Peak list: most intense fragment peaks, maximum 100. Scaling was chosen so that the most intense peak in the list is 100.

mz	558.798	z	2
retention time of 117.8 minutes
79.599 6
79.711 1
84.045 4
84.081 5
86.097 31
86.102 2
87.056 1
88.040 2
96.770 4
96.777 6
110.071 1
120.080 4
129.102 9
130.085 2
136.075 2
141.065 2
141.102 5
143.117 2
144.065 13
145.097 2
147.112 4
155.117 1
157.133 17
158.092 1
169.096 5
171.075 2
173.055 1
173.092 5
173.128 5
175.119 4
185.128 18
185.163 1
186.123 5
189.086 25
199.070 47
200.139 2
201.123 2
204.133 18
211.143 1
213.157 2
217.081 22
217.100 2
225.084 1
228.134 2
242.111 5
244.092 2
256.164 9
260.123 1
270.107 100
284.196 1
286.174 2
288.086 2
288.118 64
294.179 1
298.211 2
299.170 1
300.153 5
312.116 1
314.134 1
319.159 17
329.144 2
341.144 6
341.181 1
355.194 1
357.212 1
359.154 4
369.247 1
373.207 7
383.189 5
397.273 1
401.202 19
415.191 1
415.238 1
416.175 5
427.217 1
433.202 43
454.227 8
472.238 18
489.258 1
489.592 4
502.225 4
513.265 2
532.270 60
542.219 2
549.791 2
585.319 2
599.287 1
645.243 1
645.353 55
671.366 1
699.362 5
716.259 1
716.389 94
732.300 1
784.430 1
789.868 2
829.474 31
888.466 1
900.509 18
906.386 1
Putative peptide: DIATAIWDVL
Confidence: 0.95
Mods: none; Matched intensity: 34%
Ion assignments: 532.270 = y4, 645.353 = y5, 716.389 = y6, 888.466 = y8, 300.153 = b3, 401.202 = b4, 472.238 = b5, 585.319 = b6, 213.157 = y2-18, 383.189 = b4-18, 454.227 = b5-18, 88.040 = a1, 201.123 = a2, 373.207 = a4, 549.791 = p-18^2, 286.174 = int. IAT, 357.212 = int. IATA, 415.191 = int. IWD, 86.097 = immonium L/I

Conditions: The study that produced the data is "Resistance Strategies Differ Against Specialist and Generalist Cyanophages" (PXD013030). Conditions of this sample: organism: Synechococcus; treatment: cyanophage infection. For digestion, trypsin was used. Data were collected with HCD fragmentation on Q Exactive.